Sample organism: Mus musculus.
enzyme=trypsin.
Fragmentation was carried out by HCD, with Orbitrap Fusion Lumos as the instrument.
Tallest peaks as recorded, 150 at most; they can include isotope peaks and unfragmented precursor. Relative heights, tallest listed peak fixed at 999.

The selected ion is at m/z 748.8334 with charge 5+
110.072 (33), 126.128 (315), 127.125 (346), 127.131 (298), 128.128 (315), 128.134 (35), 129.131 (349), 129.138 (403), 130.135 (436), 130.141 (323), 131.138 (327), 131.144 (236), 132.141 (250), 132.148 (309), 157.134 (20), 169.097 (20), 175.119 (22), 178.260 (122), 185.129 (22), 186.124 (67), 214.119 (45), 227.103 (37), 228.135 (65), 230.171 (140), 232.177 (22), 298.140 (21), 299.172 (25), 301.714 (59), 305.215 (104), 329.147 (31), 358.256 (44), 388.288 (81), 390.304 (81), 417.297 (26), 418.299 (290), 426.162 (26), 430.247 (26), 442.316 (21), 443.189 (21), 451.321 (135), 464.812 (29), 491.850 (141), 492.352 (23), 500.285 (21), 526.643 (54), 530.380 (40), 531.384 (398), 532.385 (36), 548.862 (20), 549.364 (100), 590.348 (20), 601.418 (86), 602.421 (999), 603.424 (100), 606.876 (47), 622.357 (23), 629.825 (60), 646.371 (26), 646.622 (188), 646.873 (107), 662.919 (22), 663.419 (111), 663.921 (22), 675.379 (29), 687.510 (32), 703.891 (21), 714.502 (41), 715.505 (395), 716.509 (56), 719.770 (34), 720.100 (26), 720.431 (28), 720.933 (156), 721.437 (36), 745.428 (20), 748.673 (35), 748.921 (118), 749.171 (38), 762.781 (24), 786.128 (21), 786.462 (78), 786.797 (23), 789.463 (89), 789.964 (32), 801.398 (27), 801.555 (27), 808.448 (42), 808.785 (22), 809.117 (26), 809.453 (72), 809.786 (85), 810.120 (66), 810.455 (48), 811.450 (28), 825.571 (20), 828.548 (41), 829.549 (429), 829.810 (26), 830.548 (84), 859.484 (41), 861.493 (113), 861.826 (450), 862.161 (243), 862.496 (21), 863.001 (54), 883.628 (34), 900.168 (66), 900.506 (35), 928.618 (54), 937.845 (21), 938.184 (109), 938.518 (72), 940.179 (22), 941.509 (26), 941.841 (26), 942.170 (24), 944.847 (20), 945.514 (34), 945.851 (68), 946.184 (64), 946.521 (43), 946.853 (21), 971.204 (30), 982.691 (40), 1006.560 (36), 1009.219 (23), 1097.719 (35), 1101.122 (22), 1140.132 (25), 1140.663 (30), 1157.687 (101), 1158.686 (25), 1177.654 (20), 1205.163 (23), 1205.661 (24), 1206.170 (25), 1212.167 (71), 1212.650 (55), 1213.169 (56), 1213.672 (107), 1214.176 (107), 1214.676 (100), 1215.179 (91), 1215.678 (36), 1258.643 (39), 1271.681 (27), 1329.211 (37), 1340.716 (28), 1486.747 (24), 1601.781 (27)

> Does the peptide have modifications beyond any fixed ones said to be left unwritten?
Yes. To report: a TMTpro tag on the N-terminus, a TMTpro tag on K13, a TMTpro tag on K21 and a TMTpro tag on K22.

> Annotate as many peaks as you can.
- 451.321: y1
- 883.628: y2
- 442.316: y2^2+
- 982.691: y3
- 491.850: y3^2+
- 1097.719: y4
- 549.364: y4^2+
- 606.876: y5^2+
- 663.419: y6^2+
- 720.933: y7^2+
- 789.463: y8^2+
- 526.643: y8^3+
- 863.001: y9^2+
- 719.770: y10^3+
- 786.462: y12^3+
- 861.826: y14^3+
- 900.168: y15^3+
- 938.184: y16^3+
- 971.204: y17^3+
- 1009.219: y18^3+
- 418.299: b1
- 531.384: b2
- 602.421: b3
- 715.505: b4
- 829.549: b5
- 928.618: b6
- 1157.687: b8
- 1140.663: b8-17
- 390.304: a1
- 687.510: a4
- 801.555: a5
- 745.428: precursor-17^5+
- 157.134: IA-28 internal
- 185.129: IA internal
- 186.124: NV-28 internal
- 214.119: NV internal
- 227.103: PE internal
- 228.135: IN internal
- 298.140: PEA internal
- 299.172: AIN internal
- 329.147: VND internal
- 443.189: NVND internal
- 859.484: PEAEK[+304.2071] internal
- 1006.560: PEAEK[+304.2071]F internal
- 110.072: imm H
- 305.215: intact tag
- 126.128: reporter
- 127.125: reporter
- 127.131: reporter
- 128.128: reporter
- 128.134: reporter
- 129.131: reporter
- 129.138: reporter
- 130.135: reporter
- 130.141: reporter
- 131.138: reporter
- 131.144: reporter
- 132.141: reporter
- 132.148: reporter
- 492.352: y3^2+ M+1
- 532.385: b2 M+1
- 603.424: b3 M+1
- 663.921: y6^2+ M+1
- 716.509: b4 M+1
- 720.100: y10^3+ M+1
- 720.431: y10^3+ M+2
- 721.437: y7^2+ M+1
- 786.797: y12^3+ M+1
- 789.964: y8^2+ M+1
- 830.548: b5 M+1
- 862.161: y14^3+ M+1
- 862.496: y14^3+ M+2
- 900.506: y15^3+ M+1
- 938.518: y16^3+ M+1
- 1158.686: b8 M+1

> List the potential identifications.
[+304.2071]-IIAINVNDPEAEK[+304.2071]FHDIDDVK[+304.2071]K[+304.2071] (very strong)